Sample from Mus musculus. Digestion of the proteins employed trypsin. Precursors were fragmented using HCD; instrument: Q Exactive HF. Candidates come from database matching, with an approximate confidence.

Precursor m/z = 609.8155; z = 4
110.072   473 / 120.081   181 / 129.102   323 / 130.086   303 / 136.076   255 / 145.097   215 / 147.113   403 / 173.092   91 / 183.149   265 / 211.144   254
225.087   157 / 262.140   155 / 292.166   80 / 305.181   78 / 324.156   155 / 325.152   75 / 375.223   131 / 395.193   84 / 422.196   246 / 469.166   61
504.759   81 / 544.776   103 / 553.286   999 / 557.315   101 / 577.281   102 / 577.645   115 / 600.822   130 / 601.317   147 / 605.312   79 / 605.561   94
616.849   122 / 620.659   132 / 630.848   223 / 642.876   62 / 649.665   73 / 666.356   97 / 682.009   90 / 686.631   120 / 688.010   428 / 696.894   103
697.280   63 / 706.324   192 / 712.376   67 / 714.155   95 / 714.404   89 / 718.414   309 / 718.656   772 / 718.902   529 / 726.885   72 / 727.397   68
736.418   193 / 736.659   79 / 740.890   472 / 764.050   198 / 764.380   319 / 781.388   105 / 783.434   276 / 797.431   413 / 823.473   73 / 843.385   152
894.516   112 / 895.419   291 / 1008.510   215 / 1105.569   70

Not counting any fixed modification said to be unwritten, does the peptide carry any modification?
No.

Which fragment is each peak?
110.07 [immonium H]; 120.08 [immonium F]; 129.10 [y1-H2O]; 130.09 [y1-NH3]; 136.08 [immonium Y]; 147.11 [y1]; 262.14 [y2]; 375.22 [y3]; 422.20 [y7 2+]; 469.17 [internal HESD]; 557.32 [b10 2+]; 577.28 [y5]; 577.65 [b15 3+]; 605.31 [p-H2O 4+]; 605.56 [p-NH3 4+]; 620.66 [b16 3+]; 630.85 [b11 2+]; 649.67 [b17 3+]; 688.01 [b18 3+]; 706.32 [y6]; 712.38 [b12 2+]; 740.89 [b13 2+]; 764.05 [b20 3+]; 764.38 [b20 3+ isotope]; 797.43 [b14 2+]; 843.39 [y7]

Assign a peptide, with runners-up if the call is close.
ERLRMLTVGGFYGLHESDLDK [very high, 99%]

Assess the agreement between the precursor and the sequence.
We calculate m/z 609.8140, so the error is +2.5 ppm.

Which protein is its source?
Isoform 3 of 2-oxoglutarate dehydrogenase complex component E1 (Ogdh, Q60597-3), residues 179 to 199; it is shared, with other genes numbering 1.

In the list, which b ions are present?
b10, b11, b12, b13, b14, b15, b16, b17, b18 and b20.